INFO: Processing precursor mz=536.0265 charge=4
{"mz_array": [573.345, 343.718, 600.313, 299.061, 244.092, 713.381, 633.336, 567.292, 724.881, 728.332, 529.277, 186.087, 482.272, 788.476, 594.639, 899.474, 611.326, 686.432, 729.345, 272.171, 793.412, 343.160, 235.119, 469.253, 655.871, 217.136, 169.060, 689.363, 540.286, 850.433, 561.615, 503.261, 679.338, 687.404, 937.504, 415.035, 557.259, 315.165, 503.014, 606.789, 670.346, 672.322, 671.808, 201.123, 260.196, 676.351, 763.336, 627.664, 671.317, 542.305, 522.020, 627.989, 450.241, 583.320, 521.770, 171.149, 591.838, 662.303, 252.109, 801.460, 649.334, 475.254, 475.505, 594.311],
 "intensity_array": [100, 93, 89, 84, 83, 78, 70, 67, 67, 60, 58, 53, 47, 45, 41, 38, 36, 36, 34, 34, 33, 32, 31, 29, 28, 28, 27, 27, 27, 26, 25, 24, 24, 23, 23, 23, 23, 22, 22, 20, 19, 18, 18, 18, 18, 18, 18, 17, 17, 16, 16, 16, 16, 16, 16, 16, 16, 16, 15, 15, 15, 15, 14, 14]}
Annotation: b3 at 244.092, internal NH at 252.109, a4 at 315.165, b4 at 343.160, y7^2 at 343.718, y18^4 at 475.254, y18^4 13C at 475.505, y20^4 at 521.770, y20^4 13C at 522.020, y15^3 at 529.277, y16^3 at 567.292, y6 at 573.345, y17^3 at 600.313, y18^3 at 633.336, b13-NH3^2 at 662.303, y19^3 at 676.351, y7 at 686.432, y13^2 at 689.363, y14^2 at 724.881, b14^2 at 728.332, y15^2 at 793.412, y8 at 801.460, y16^2 at 850.433
First choice: GGEVVNHAGRDFTDIGVRGGK
ID confidence: firm
Next best: nothing close
PTMs: none; Elemental formula: C90H145N31O30; Calculated monoisotopic mass: 2140.0774 Da; Matched intensity: 47%; Bonds covered: 11 of 20; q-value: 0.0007; Taxon: Caulobacter vibrioides; Measured neutral mass: 2140.077 Da

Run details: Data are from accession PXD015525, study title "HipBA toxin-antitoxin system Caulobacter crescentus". The biological source of the sample is Caulobacter vibrioides NA1000. Sample conditions: strain: NA1000; material: cells; genotype: wild type; time: exponential phase; medium: PYE; extract: SCX fraction, IMAC phosphopeptide enrichment. Enzymatic digestion was performed using trypsin. Note that the data were acquired on Q Exactive with HCD fragmentation.